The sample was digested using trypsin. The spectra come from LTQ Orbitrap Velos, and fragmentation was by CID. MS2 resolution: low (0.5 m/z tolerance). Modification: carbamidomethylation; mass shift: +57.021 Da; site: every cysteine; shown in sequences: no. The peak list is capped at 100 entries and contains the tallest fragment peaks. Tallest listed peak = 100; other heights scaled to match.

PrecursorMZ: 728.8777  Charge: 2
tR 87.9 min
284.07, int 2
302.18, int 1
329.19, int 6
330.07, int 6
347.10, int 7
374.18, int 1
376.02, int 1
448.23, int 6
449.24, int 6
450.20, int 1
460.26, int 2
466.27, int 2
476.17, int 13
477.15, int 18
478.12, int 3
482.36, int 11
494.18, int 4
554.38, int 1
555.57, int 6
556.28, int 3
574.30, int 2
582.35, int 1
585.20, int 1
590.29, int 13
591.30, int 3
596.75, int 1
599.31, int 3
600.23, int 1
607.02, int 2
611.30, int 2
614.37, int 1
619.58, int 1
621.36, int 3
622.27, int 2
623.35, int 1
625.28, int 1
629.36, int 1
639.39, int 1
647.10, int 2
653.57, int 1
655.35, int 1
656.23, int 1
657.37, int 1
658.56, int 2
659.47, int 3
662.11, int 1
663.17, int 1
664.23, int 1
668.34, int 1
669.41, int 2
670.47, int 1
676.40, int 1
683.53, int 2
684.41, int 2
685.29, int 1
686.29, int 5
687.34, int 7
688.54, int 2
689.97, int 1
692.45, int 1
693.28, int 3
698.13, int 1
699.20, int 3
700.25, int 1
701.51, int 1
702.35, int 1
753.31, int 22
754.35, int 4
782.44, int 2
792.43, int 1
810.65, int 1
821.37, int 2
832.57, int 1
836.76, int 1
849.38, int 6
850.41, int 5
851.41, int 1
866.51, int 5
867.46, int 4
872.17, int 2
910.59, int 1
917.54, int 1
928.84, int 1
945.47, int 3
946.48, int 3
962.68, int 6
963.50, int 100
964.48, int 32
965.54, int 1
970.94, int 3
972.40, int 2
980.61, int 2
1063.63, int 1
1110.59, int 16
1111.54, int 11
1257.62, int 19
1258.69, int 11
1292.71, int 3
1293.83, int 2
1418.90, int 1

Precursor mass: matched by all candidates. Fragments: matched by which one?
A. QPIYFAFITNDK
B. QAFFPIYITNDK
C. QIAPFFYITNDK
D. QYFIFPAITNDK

Answer B: QAFFPIYITNDK. Totals of matched b and y ions: 6 for A, 14 for B, 6 for C and 6 for D.

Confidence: very strong, 99%
Fragment annotation: 329.19: b3-H2O | 347.10: b3 | 476.17: b4-H2O | 477.15: b4-NH3 or y4 | 482.36: y8++ | 494.18: b4 | 574.30: b5-NH3 | 590.29: y5 | 591.30: b5 | 686.29: b6-H2O | 687.34: b6-NH3 | 688.54: b6-NH3 M+1 | 753.31: y6 | 754.35: y6 M+1 | 866.51: y7 | 867.46: b7 | 945.47: y8-H2O | 946.48: y8-NH3 | 963.50: y8 | 964.48: y8 M+1 | 1110.59: y9 | 1111.54: y9 M+1 | 1257.62: y10 | 1258.69: y10 M+1 | 1292.71: b11-H2O | 1293.83: b11-H2O M+1